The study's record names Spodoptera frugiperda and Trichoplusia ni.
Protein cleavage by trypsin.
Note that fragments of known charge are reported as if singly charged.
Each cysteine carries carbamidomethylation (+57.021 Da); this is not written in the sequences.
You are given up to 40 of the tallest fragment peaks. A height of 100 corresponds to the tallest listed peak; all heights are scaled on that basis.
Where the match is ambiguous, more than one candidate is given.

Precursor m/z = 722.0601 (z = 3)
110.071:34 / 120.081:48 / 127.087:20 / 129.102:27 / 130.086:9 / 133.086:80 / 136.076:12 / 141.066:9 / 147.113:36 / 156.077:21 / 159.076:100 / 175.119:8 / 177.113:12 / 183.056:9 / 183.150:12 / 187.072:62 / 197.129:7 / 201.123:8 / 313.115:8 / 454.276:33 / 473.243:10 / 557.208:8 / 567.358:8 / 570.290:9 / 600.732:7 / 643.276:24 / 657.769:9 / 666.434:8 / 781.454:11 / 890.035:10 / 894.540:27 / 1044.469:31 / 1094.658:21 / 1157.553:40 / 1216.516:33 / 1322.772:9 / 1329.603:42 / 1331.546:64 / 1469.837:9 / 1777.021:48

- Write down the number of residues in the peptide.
  The peptide is 21 residues long.

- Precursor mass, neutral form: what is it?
  Result 2163.158 Da; calc: (m/z − 1.00728) × 3.

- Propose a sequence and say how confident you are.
  - DASGGPPLFDISLLDVLHGIK	99%

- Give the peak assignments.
  a2 159.076; b2 187.072; y16 1777.021; F immonium 120.081; b12 1157.553; y1 147.113; H immonium 110.071; y4 454.276; y1-18 129.102; y8 894.540; y10 1094.658; y7 781.454; PLFD internal 473.243; PPLFD internal 570.290; y1-17 130.086; y13 1469.837; y12 1322.772; IS internal 201.123; b4-18 313.115; y5 567.358; y6 666.434

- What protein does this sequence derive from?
  protein-tyrosine-phosphatase (LOC118280615, A0A9R0DJF7, Spodoptera frugiperda), residues 139 to 159 (not unique: other genes encoding it, 1).